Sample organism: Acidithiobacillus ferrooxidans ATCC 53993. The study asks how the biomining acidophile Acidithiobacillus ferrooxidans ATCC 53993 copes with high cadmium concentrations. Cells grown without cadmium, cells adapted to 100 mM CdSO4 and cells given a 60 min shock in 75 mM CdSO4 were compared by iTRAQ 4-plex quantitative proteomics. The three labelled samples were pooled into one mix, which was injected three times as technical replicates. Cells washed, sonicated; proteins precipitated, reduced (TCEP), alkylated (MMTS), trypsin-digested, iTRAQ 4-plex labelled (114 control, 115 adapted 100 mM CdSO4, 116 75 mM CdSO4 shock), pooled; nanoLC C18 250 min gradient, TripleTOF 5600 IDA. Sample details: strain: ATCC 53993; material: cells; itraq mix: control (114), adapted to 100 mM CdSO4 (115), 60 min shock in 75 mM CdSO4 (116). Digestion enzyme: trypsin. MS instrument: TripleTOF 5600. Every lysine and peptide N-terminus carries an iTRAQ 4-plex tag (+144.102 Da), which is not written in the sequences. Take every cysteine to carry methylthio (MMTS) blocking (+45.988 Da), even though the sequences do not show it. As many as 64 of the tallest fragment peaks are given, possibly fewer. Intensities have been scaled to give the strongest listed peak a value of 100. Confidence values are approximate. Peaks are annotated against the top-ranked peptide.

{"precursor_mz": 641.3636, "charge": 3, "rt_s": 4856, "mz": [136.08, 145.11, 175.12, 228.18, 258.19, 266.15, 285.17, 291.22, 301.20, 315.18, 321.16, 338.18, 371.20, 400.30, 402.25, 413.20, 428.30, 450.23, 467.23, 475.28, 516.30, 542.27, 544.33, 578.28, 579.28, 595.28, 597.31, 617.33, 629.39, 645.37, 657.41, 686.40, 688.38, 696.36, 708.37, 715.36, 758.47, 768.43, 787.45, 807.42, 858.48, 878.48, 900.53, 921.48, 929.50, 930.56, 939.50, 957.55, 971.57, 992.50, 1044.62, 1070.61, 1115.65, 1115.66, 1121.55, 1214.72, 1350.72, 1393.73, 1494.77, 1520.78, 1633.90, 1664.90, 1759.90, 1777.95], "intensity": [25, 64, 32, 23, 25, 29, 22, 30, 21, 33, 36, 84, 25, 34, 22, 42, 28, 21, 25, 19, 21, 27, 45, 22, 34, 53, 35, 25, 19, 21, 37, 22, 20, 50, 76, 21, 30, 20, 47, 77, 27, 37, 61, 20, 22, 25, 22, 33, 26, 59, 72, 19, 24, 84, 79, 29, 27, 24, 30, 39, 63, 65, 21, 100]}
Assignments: 145.11 [tag ion] | 175.12 [y1] | 258.19 [b1] | 338.18 [y2] | 400.30 [a3] | 428.30 [b3] | 467.23 [y3] | 595.28 [y4] | 617.33 [TKEN internal] | 688.38 [y10-H2O 2+] | 708.37 [y5] | 807.42 [y6] | 878.48 [y7] | 930.56 [b6] | 992.50 [y8] | 1044.62 [b7] | 1115.66 [b8] | 1121.55 [y9] | 1214.72 [b9] | 1393.73 [y10] | 1494.77 [y11] | 1664.90 [y13]
Putative IDs:
- LGITKENAVIQEYR (0.99)
Molecular formula: C80[13C]6H144N22[15N]2O25
Monoisotopic mass: 1921.0876 Da
Intensity explained: 45%
Protein: YHS domain-containing protein (DN052_08785, A0A2W1KH88)
Species: Acidithiobacillus ferrooxidans
Residues the ladder does not order: G2-I3